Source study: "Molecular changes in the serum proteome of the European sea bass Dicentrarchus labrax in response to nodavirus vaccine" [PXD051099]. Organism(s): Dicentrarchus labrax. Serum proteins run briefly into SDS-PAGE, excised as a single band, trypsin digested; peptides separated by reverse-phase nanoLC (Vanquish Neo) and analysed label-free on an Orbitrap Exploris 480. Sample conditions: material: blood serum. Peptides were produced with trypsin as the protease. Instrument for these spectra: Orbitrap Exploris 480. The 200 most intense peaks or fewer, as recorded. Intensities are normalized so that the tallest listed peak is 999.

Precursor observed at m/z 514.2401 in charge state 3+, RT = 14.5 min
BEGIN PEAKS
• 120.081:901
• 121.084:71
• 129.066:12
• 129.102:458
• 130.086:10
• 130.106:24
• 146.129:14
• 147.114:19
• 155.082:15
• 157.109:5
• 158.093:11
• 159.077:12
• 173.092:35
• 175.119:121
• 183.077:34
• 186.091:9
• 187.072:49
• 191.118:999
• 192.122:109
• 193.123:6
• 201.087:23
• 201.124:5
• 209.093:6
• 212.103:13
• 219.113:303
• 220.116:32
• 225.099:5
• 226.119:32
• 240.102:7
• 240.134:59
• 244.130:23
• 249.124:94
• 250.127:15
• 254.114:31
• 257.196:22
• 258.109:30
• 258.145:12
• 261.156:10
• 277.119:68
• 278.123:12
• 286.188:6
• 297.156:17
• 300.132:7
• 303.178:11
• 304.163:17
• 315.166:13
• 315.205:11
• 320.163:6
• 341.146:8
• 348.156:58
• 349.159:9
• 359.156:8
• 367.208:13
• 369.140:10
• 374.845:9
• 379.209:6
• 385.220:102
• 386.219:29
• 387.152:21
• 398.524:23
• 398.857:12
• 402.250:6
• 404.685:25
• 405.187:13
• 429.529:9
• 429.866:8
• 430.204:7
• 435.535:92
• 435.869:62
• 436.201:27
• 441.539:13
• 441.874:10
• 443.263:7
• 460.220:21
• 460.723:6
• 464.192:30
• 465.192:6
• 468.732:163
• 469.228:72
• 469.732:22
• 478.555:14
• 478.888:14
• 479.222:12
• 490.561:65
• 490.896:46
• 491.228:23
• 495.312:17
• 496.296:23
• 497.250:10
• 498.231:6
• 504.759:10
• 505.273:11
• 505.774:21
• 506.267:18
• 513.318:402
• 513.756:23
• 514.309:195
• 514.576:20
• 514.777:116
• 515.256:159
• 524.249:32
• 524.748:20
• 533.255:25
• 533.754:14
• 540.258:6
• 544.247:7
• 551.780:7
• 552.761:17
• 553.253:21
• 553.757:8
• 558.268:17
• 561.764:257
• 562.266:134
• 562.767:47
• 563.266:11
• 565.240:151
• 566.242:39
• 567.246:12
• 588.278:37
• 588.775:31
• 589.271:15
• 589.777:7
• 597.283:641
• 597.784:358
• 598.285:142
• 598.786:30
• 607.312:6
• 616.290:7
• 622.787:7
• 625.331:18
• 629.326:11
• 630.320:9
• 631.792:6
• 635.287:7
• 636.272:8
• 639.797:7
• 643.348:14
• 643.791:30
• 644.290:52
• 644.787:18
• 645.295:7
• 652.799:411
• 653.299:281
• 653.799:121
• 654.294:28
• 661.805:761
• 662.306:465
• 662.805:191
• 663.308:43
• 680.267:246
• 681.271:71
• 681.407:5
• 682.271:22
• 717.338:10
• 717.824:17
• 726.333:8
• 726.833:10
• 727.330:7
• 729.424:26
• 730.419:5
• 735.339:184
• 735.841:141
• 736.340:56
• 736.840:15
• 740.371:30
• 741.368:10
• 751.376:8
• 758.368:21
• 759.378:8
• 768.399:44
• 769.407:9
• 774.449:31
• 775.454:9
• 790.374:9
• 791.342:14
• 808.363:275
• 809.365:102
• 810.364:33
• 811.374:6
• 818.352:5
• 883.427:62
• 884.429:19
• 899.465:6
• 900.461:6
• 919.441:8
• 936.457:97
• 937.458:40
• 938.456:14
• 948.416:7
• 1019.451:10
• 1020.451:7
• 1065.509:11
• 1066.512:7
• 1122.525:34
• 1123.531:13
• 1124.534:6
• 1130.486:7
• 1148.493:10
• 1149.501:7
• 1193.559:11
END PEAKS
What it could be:
- AFEAGEKKDTC[Carbamidomethyl]ER (0.99)
Modified residues: carbamidomethylation on C11; Formula: C63H101N19O24S; Calculated monoisotopic mass: 1539.6988 Da; Share of listed intensity explained: 76%; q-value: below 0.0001; Species: Dicentrarchus labrax; Stretches of unproven order: none
Assigned peaks: 175.119 (y1 +R) | 304.163 (y2 +E) | 464.192 (y3 +C[Carbamidomethyl]) | 565.240 (y4 +T) | 680.267 (y5 +D) | 808.363 (y6 +K) | 404.685 (y6 2+) | 936.457 (y7 +K) | 468.732 (y7 2+) | 1065.509 (y8 +E) | 533.255 (y8 2+) | 1122.525 (y9 +G) | 561.764 (y9 2+) | 1193.559 (y10 +A) | 597.283 (y10 2+) | 398.524 (y10 3+) | 661.805 (y11 2+ +E) | 441.539 (y11 3+) | 735.339 (y12 2+ +F) | 490.561 (y12 3+) | 219.113 (b2 +AF) | 348.156 (b3 +E) | 157.109 (y1-H2O) | 158.093 (y1-NH3) | 791.342 (y6-NH3) | 460.220 (y7-NH3 2+) | 524.249 (y8-H2O 2+) | 552.761 (y9-H2O 2+) | 553.253 (y9-NH3 2+) | 588.278 (y10-H2O 2+) | 652.799 (y11-H2O 2+) | 726.333 (y12-H2O 2+) | 726.833 (y12-NH3 2+) | 191.118 (a2) | 320.163 (a3) | 129.066 (int. AG) | 159.077 (int. GE-CO) | 173.092 (int. EA-CO) | 183.077 (int. EA-H2O) | 187.072 (int. GE) | 201.087 (int. EA) | 240.134 (int. EK-H2O) | 244.130 (int. KD) | 249.124 (int. FE-CO) | 257.196 (int. KK) | 258.109 (int. EAG) | 258.145 (int. EK) | 277.119 (int. FE) | 297.156 (int. GEK-H2O) | 315.166 (int. GEK) | 387.152 (int. EAGE) | 443.263 (int. GEKK) | 120.081 (imm. F) | 121.084 (imm. F isotope) | 192.122 (a2 isotope) | 193.123 (a2 2nd isotope) | 220.116 (b2 isotope) | 250.127 (int. FE-CO isotope) | 278.123 (int. FE isotope) | 349.159 (b3 isotope) | 398.857 (y10 3+ isotope) | 405.187 (y6 2+ isotope) | 441.874 (y11 3+ isotope) | 460.723 (y7-NH3 2+ isotope) | 465.192 (y3 isotope) | 490.896 (y12 3+ isotope) | 491.228 (y12 3+ 2nd isotope) | 524.748 (y8-H2O 2+ isotope) | 533.754 (y8 2+ isotope) | 553.757 (y9-NH3 2+ isotope) | 562.266 (y9 2+ isotope) | 562.767 (y9 2+ 2nd isotope) | 563.266 (y9 2+ 3rd isotope) | 566.242 (y4 isotope) | 567.246 (y4 2nd isotope) | 588.775 (y10-H2O 2+ isotope) | 589.271 (y10-H2O 2+ 2nd isotope) | 589.777 (y10-H2O 2+ 3rd isotope) | 597.784 (y10 2+ isotope) | 598.285 (y10 2+ 2nd isotope) | 598.786 (y10 2+ 3rd isotope) | 653.299 (y11-H2O 2+ isotope) | 653.799 (y11-H2O 2+ 2nd isotope) | 662.306 (y11 2+ isotope) | 662.805 (y11 2+ 2nd isotope) | 663.308 (y11 2+ 3rd isotope) | 681.271 (y5 isotope) | 682.271 (y5 2nd isotope) | 727.330 (y12-NH3 2+ isotope) | 735.841 (y12 2+ isotope) | 736.340 (y12 2+ 2nd isotope) | 736.840 (y12 2+ 3rd isotope) | 809.365 (y6 isotope) | 810.364 (y6 2nd isotope) | 811.374 (y6 3rd isotope) | 937.458 (y7 isotope) | 938.456 (y7 2nd isotope) | 1066.512 (y8 isotope) | 1123.531 (y9 isotope) | 1124.534 (y9 2nd isotope)